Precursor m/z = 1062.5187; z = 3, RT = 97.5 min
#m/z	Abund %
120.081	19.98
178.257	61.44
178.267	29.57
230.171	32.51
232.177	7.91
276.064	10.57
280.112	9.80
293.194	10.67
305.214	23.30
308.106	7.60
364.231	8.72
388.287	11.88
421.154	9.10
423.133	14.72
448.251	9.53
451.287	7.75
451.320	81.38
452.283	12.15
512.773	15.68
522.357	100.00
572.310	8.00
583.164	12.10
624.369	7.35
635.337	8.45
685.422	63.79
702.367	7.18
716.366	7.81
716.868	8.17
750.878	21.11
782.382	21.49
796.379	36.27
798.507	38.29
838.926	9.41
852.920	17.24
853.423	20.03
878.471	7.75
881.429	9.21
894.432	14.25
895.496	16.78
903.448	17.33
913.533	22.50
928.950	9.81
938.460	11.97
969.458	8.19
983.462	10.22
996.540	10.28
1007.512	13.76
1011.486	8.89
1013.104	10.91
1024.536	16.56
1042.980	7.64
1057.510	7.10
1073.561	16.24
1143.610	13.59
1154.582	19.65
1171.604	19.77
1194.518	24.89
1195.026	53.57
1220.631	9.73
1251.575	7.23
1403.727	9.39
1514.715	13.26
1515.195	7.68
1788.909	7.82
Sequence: [TMTpro]-FTARDEFPYC[Carbamidomethyl]LTC[Carbamidomethyl]FC[Carbamidomethyl]DLYAK[TMTpro]
Reliability: very strong
Alternative assignments: none close
Modified residues: a TMTpro tag on the N-terminus, carbamidomethylation on C10, carbamidomethylation on C13, carbamidomethylation on C15 and a TMTpro tag on K20 | Elemental formula: C132[13C]14H215N29[15N]4O40S3 | Monoisotopic mass: 3184.5317 Da | Error: +0.8 ppm | Share of listed intensity explained: 68% | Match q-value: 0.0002 | Stretches of unproven order: T2-A3, R4-D5, P8-Y9
Explained peaks:
imm F 120.081
internal-C[Carbamidomethyl]D 276.064
internal-C[Carbamidomethyl]F-28 280.112
cleaved tag 305.214
internal-C[Carbamidomethyl]F 308.106
internal-PYC[Carbamidomethyl] 421.154
internal-FC[Carbamidomethyl]D 423.133
b5^2 448.251
y1 451.320
b1 452.283
b6^2 512.773
y2 522.357
internal-C[Carbamidomethyl]FC[Carbamidomethyl]D 583.164
b3 624.369
y3 685.422
b9^2 716.366
b9^2 iso1 716.868
b10^2 796.379
y4 798.507
b11^2 852.920
b11^2 iso1 853.423
b5-17 878.471
b5 895.496
b12^2 903.448
y5 913.533
b13^2 983.462
a6 996.540
b6-17 1007.512
b6 1024.536
y6 1073.561
a7 1143.610
b7-17 1154.582
b7 1171.604
b16^2 1194.518
y16-17^2 1195.026
y7 1220.631

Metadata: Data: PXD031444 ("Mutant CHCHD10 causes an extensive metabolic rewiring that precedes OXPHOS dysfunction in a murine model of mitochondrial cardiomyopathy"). Taxon: Mus musculus. Protease: trypsin. Acquisition details: instrument Orbitrap Fusion Lumos, fragmentation HCD.